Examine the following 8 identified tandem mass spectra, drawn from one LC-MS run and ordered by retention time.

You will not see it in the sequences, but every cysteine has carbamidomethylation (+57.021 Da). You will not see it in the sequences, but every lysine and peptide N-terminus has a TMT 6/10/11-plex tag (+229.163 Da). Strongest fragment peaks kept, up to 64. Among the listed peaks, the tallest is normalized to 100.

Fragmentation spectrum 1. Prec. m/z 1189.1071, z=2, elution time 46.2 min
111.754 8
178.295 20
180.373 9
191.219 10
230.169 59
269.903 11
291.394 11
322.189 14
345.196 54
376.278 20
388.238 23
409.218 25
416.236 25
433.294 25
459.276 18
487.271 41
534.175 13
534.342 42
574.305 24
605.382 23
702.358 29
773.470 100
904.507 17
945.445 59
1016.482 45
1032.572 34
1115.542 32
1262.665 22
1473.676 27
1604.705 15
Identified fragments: 230.169 (tag ion) | 345.196 (b1) | 376.278 (y1) | 388.238 (a2) | 416.236 (b2) | 433.294 (y2) | 459.276 (a3) | 487.271 (b3) | 534.342 (y3) | 574.305 (b4) | 605.382 (y4) | 702.358 (b5) | 773.470 (y6) | 904.507 (y7) | 945.445 (b7) | 1016.482 (b8) | 1032.572 (y9) | 1115.542 (b9) | 1262.665 (y11) | 1473.676 (b13)
Putative IDs:
1) N(+0.98)AASQQDAVTEGAMPAATGK 0.99
Molecular formula: C93[13C]8H167N25[15N]2O36S | Theoretical neutral mass: 2376.1997 Da | Stretches of unproven order: Q6-D7, T10-E11, G12-A13, P15-A16

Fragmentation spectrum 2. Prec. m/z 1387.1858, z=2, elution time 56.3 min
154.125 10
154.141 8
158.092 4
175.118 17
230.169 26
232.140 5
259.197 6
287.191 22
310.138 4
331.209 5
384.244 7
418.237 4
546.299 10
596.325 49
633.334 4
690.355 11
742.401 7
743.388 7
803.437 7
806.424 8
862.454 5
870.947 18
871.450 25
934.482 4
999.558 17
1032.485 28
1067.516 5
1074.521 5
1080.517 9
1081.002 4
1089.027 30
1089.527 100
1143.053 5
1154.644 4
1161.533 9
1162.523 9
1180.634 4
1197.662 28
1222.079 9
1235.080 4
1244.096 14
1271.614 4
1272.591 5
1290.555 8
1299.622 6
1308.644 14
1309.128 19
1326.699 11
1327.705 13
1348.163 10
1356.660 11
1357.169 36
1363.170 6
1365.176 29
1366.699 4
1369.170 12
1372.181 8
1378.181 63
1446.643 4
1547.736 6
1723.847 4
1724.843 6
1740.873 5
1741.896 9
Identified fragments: 158.092 (y1-NH3) | 175.118 (y1) | 230.169 (tag ion) | 232.140 (y2) | 259.197 (a1) | 287.191 (b1) | 310.138 (int PPD) | 331.209 (y3) | 384.244 (b2) | 418.237 (y4) | 546.299 (y6) | 596.325 (b4) | 633.334 (y7) | 690.355 (y8) | 743.388 (b5) | 803.437 (y9) | 806.424 (y16++) | 870.947 (y17++) | 871.450 (y17++ isotope) | 999.558 (y11) | 1032.485 (b8) | 1080.517 (y21-NH3++) | 1089.027 (y21++) | 1089.527 (y21++ isotope) | 1161.533 (b9) | 1180.634 (y13-NH3) | 1197.662 (y13) | 1235.080 (y24-NH3++) | 1290.555 (b10) | 1299.622 (b24++) | 1326.699 (y14) | 1327.705 (y14 isotope) | 1378.181 (precursor-NH3++) | 1723.847 (y17-NH3) | 1724.843 (y17-NH3 isotope) | 1740.873 (y17)
Putative IDs:
1) GPPDFSSDEEREPTPVLGSGASVGR as its M+1 isotope 0.99
Molecular formula: C115[13C]4H187N32[15N]O43 | Theoretical neutral mass: 2771.3565 Da | Stretches of unproven order: P3-D4, S6-D8, P13-T14, P15-V16, G20-A21

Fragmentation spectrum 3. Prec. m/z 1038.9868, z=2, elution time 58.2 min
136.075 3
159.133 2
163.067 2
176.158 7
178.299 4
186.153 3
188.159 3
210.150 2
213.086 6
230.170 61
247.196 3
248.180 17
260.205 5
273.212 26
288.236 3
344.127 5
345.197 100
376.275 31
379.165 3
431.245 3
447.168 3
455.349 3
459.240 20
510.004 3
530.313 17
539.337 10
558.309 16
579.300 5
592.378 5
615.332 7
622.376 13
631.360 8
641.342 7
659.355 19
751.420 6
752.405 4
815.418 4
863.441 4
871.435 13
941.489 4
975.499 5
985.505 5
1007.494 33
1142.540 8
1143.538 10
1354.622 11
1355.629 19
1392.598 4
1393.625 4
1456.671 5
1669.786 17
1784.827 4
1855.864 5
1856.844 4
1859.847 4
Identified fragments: 136.075 (imm(Y)) | 213.086 (int PD) | 230.170 (tag ion) | 344.127 (int PDM) | 345.197 (b1) | 376.275 (y1) | 431.245 (a2) | 459.240 (b2) | 530.313 (a3) | 539.337 (y2) | 558.309 (b3) | 622.376 (y3-CH4SO) | 631.360 (a4) | 641.342 (b4-H2O) | 659.355 (b4) | 751.420 (y4-CH4SO) | 815.418 (y4) | 871.435 (b6) | 1142.540 (y7-CH4SO) | 1143.538 (y7-CH4SO isotope) | 1354.622 (y9-CH4SO)
Putative IDs:
1) N(+0.98)NVTPDMMEEM(+15.99)YK 0.90
Molecular formula: C82[13C]8H143N17[15N]2O30S3 | Theoretical neutral mass: 2075.9619 Da | Stretches of unproven order: P5-D6, M7-E9, E10-M11

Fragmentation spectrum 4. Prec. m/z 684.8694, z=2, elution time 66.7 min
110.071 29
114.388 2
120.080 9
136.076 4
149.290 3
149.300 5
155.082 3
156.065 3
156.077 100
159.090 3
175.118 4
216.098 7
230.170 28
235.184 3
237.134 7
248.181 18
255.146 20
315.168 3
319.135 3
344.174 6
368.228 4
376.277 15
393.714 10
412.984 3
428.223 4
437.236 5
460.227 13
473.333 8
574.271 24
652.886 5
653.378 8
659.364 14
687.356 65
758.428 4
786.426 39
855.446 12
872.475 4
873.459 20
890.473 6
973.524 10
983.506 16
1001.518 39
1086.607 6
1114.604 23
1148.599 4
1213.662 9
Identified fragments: 110.071 (imm(H)) | 156.077 (y1) | 216.098 (int SQ) | 230.170 (tag ion) | 237.134 (y2-H2O) | 255.146 (y2) | 315.168 (int VSQ) | 368.228 (y3) | 460.227 (b2) | 574.271 (b3) | 659.364 (a4) | 687.356 (b4) | 758.428 (a5) | 786.426 (b5) | 855.446 (b6-H2O) | 873.459 (b6) | 973.524 (a7) | 983.506 (b7-H2O) | 1001.518 (b7) | 1086.607 (a8) | 1114.604 (b8) | 1213.662 (b9)
Putative IDs:
1) DDNLVSQLVH 0.99
Molecular formula: C56[13C]4H98N15[15N]O20 | Theoretical neutral mass: 1367.7248 Da | Stretches of unproven order: D1-D2

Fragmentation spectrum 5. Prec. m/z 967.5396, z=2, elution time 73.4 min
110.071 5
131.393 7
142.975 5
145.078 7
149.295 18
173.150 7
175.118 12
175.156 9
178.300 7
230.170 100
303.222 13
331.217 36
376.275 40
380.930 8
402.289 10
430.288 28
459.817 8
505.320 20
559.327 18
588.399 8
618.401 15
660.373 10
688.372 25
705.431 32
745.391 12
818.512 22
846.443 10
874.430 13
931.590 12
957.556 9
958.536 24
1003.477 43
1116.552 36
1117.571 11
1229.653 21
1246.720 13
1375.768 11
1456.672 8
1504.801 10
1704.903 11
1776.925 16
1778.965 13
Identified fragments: 230.170 (tag ion) | 303.222 (a1) | 331.217 (b1) | 376.275 (y1) | 402.289 (a2) | 430.288 (b2) | 505.320 (y2) | 559.327 (b3) | 618.401 (y3) | 660.373 (a4) | 688.372 (b4) | 705.431 (y4) | 745.391 (b5) | 818.512 (y5) | 846.443 (a6) | 874.430 (b6) | 931.590 (y6) | 958.536 (precursor-H2O++) | 1003.477 (b7) | 1116.552 (b8) | 1229.653 (b9) | 1246.720 (y9) | 1375.768 (y10) | 1504.801 (y11)
Putative IDs:
1) TVEEGEEIISLEK 0.99
Molecular formula: C79[13C]8H146N16[15N]2O30 | Theoretical neutral mass: 1933.0661 Da | Stretches of unproven order: none

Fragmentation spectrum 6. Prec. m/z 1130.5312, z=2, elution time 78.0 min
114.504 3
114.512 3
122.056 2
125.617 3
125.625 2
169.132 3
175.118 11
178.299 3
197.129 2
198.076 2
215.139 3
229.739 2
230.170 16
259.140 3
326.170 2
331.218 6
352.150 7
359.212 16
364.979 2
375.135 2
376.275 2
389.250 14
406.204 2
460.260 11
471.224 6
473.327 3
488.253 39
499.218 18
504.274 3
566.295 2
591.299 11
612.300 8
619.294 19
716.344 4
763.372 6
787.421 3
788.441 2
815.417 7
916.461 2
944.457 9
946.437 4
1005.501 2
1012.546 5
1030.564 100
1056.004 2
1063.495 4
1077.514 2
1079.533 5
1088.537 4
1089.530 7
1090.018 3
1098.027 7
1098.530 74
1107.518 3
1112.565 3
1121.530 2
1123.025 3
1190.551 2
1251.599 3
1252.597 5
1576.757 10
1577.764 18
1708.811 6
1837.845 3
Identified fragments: 175.118 (y1) | 230.170 (tag ion) | 259.140 (y2-NH3) | 326.170 (int PVE) | 331.218 (a1) | 359.212 (b1) | 375.135 (int MQD) | 389.250 (y3) | 460.260 (a2) | 488.253 (b2) | 504.274 (y4) | 591.299 (a3) | 619.294 (b3) | 716.344 (b4) | 763.372 (y6) | 787.421 (a5) | 815.417 (b5) | 916.461 (a6) | 944.457 (b6) | 1005.501 (y8) | 1088.537 (y9-CH4SO) | 1098.027 (precursor-CH4SO++) | 1098.530 (precursor-CH4SO++ isotope) | 1107.518 (b7) | 1190.551 (b8-CH4SO) | 1251.599 (y10-CH4SO) | 1252.597 (y10-CH4SO isotope) | 1576.757 (y13-CH4SO) | 1577.764 (y13-CH4SO isotope)
Putative IDs:
1) EEMPVEYM(+15.99)LEMQDITR as its M+1 isotope 0.99
Molecular formula: C93[13C]4H156N21[15N]O33S3 | Theoretical neutral mass: 2258.0472 Da | Stretches of unproven order: L9-E10, M11-Q12, I14-T15

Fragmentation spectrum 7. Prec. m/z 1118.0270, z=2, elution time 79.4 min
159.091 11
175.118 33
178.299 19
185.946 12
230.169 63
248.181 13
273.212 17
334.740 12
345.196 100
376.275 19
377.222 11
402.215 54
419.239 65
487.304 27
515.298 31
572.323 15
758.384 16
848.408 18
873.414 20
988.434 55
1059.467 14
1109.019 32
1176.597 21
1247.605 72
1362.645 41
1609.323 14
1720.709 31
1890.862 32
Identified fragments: 159.091 (imm(W)) | 175.118 (y1) | 230.169 (tag ion) | 345.196 (b1) | 402.215 (b2) | 419.239 (y3) | 487.304 (a3) | 515.298 (b3) | 572.323 (b4) | 758.384 (b6) | 848.408 (y6) | 873.414 (b7) | 988.434 (b8) | 1059.467 (b9) | 1109.019 (precursor-H2O++) | 1176.597 (y10) | 1247.605 (y11) | 1362.645 (y12) | 1890.862 (y18)
Putative IDs:
1) N(+0.98)GLGGEDDAAGSLWNEPFR 0.99
Molecular formula: C94[13C]4H144N25[15N]O34 | Theoretical neutral mass: 2234.0443 Da | Stretches of unproven order: G5-E6, A10-L13, W14-E16, P17-F18

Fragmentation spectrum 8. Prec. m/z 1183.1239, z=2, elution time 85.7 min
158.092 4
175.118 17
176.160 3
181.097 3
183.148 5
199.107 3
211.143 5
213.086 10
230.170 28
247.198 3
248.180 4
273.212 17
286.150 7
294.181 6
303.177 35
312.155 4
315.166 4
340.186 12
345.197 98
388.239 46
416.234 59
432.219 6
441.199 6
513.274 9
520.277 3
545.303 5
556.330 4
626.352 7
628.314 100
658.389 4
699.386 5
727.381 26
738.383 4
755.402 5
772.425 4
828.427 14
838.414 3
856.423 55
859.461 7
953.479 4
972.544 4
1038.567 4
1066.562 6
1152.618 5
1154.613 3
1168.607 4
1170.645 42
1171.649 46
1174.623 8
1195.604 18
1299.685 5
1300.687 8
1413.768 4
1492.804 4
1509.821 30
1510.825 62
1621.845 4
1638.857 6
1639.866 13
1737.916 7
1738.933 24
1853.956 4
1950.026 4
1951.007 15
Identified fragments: 158.092 (y1-NH3) | 175.118 (y1) | 181.097 (int PT-H2O) | 183.148 (int PL-CO) | 199.107 (int PT) | 211.143 (int PL) | 213.086 (int PD) | 230.170 (tag ion) | 286.150 (y2-NH3) | 303.177 (y2) | 312.155 (int PDV) | 315.166 (int LSN) | 340.186 (int EPL) | 345.197 (b1) | 388.239 (a2) | 416.234 (b2) | 432.219 (y3) | 441.199 (int PDVE) | 545.303 (y4) | 626.352 (int PTLSNI) | 628.314 (b4) | 658.389 (y5) | 699.386 (a5) | 727.381 (b5) | 772.425 (y6) | 828.427 (a6) | 838.414 (b6-H2O) | 856.423 (b6) | 859.461 (y7) | 953.479 (b7) | 972.544 (y8) | 1038.567 (a8) | 1066.562 (b8) | 1170.645 (y10) | 1171.649 (y10 isotope) | 1195.604 (b9) | 1299.685 (y11) | 1300.687 (y11 isotope) | 1492.804 (y13-NH3) | 1509.821 (y13) | 1621.845 (y14-NH3) | 1638.857 (y14) | 1950.026 (y17)
Putative IDs:
1) DAPDVEPLEPTLSNIIEQR 0.99
Molecular formula: C100[13C]4H170N25[15N]O36 | Theoretical neutral mass: 2364.2376 Da | Stretches of unproven order: P3-D4, P10-T11

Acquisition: The study's record names Homo sapiens and Mus musculus. The sample: method: TMT isobaric labelling, high pH reversed-phase fractionation, nanoLC-MS/MS DDA; fraction: fraction 7. The peptides come from proteins digested with trypsin. The experiment used HCD for fragmentation.